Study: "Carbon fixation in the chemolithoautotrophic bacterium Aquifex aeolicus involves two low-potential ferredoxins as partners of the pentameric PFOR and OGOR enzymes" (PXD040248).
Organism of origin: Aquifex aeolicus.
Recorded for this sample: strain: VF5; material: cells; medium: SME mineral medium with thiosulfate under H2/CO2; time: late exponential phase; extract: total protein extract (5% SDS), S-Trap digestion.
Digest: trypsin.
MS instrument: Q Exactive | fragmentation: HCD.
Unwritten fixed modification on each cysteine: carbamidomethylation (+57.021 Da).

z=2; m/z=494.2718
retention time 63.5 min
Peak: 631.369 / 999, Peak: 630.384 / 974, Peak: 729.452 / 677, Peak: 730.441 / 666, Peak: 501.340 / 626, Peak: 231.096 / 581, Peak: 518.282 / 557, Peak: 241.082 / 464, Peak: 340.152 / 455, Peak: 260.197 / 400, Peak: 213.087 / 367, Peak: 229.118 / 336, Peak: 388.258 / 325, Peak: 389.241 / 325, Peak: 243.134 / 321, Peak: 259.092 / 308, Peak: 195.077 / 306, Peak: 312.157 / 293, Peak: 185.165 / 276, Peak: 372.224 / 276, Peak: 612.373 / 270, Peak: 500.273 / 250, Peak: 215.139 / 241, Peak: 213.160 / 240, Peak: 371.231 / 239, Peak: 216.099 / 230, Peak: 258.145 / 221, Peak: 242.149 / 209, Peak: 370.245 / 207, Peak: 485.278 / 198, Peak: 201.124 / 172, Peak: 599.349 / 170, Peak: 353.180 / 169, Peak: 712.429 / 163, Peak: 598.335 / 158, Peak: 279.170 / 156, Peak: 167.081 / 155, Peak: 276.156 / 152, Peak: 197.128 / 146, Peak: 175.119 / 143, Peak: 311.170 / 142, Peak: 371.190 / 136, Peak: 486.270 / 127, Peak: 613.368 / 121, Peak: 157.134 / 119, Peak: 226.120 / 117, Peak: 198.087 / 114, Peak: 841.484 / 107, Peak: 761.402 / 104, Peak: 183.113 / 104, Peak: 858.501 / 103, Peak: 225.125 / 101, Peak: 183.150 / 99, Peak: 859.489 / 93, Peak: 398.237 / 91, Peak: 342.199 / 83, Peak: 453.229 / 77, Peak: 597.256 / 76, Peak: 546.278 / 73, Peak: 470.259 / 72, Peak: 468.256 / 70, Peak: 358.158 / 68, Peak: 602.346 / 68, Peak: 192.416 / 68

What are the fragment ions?
260.197 = y2 +LK, 388.258 = y3 +Q, 501.340 = y4 +I, 630.384 = y5 +E, 729.452 = y6 +V, 858.501 = y7 +E, 259.092 = b2 +EE, 358.158 = b3 +V, 370.245 = y3-H2O, 371.231 = y3-NH3, 612.373 = y5-H2O, 712.429 = y6-NH3, 241.082 = b2-H2O, 340.152 = b3-H2O, 231.096 = a2, 353.180 = internal EIQ-H2O, 371.190 = internal EIQ, 470.259 = internal VEIQ

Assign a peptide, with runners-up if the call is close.
EEVEIQLK
Conf.: 99%
Probable second peptide in the scan: EEVLELEK/2 at m/z 494.76, with 276.156 = y2, 389.241 = y3, 518.282 = y4, 631.369 = y5, 730.441 = y6